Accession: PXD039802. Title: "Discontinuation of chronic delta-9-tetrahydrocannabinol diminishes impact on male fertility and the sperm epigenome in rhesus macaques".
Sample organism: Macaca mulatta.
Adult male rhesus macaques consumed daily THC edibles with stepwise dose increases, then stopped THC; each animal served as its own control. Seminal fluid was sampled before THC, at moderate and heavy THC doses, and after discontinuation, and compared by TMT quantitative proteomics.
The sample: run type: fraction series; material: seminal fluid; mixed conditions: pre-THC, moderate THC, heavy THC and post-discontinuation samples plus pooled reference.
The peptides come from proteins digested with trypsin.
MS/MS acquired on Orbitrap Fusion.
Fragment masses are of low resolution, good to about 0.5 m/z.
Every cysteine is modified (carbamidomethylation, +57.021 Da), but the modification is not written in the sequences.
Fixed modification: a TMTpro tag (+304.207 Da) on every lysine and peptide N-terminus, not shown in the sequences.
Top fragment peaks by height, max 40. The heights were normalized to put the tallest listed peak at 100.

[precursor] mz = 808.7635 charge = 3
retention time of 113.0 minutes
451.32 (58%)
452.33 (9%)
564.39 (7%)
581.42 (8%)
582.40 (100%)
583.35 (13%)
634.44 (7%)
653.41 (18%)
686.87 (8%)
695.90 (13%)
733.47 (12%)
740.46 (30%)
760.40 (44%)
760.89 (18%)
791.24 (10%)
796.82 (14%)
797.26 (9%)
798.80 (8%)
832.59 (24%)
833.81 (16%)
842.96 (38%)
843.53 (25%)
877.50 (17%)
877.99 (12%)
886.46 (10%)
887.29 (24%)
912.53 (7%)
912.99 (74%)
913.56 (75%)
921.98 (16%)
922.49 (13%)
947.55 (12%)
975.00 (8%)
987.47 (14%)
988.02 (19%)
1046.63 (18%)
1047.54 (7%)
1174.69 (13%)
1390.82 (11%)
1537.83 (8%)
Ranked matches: {"TDLVVDVQDTFM(ox)SAMK": "almost certain, 99%"}
Matched intensity: 70%
Stretches of unproven order: T1-L3, D9-T10
Fragment assignments: 451.32 -> y1, 452.33 -> y1 M+1, 564.39 -> y2-H2O, 582.40 -> y2, 583.35 -> y2 M+1, 634.44 -> b3, 653.41 -> y3, 686.87 -> b10-H2O²⁺, 695.90 -> b10²⁺, 733.47 -> b4, 740.46 -> y4, 760.40 -> b11-H2O²⁺, 796.82 -> y11²⁺, 832.59 -> b5, 842.96 -> b12²⁺, 877.50 -> b13-H2O²⁺, 886.46 -> b13²⁺, 912.99 -> b14-H2O²⁺, 921.98 -> b14²⁺, 947.55 -> b6, 987.47 -> b15²⁺, 1046.63 -> b7, 1047.54 -> b7 M+1, 1174.69 -> b8, 1390.82 -> b10, 1537.83 -> b11